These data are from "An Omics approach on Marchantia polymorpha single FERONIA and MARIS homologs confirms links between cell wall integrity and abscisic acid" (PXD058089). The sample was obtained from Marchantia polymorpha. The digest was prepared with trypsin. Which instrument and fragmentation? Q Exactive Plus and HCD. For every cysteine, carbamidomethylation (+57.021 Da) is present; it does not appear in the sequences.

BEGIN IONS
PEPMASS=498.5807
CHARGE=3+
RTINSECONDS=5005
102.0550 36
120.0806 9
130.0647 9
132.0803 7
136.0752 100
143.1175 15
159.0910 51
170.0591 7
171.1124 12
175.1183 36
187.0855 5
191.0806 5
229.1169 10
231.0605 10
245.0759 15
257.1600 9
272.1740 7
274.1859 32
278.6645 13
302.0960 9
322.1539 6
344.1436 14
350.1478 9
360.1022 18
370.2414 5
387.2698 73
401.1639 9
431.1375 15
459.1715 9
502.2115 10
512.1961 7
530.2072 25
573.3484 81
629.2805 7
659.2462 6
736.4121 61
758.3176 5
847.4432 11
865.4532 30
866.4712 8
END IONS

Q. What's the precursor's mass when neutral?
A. First m/z − 1.00728, then × 3: 1492.720 Da.

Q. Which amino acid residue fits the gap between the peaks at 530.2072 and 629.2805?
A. The distance between the peaks is 99.0733, which fits the residue mass of valine (V), 99.0684.

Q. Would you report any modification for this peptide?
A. None to report.

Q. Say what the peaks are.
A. 175.1183 -> y1+ +R, 274.1859 -> y2+ +V, 387.2698 -> y3+ +I, 573.3484 -> y4+ +W, 736.4121 -> y5+ +Y, 865.4532 -> y6+ +E, 171.1124 -> b2+ +VA, 401.1639 -> b4+ +DD, 530.2072 -> b5+ +E, 629.2805 -> b6+ +V, 758.3176 -> b7+ +E, 257.1600 -> y2-NH3+, 370.2414 -> y3-NH3+, 278.6645 -> y4-NH3++, 847.4432 -> y6-H2O+, 512.1961 -> b5-H2O+, 143.1175 -> a2+, 502.2115 -> a5+, 229.1169 -> internal EV, 231.0605 -> internal DD, 245.0759 -> internal DE, 302.0960 -> internal ADD, 322.1539 -> internal YW-CO, 344.1436 -> internal DEV, 350.1478 -> internal YW, 360.1022 -> internal DDE, 431.1375 -> internal ADDE, 459.1715 -> internal DDEV, 102.0550 -> imm E, 136.0752 -> imm Y, 159.0910 -> imm W

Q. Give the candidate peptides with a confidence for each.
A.
1. VADDEVEYWIVR [very strong]

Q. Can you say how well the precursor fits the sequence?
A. Theory gives m/z 498.5805; the error is then +0.3 ppm.

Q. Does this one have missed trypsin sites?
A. Zero.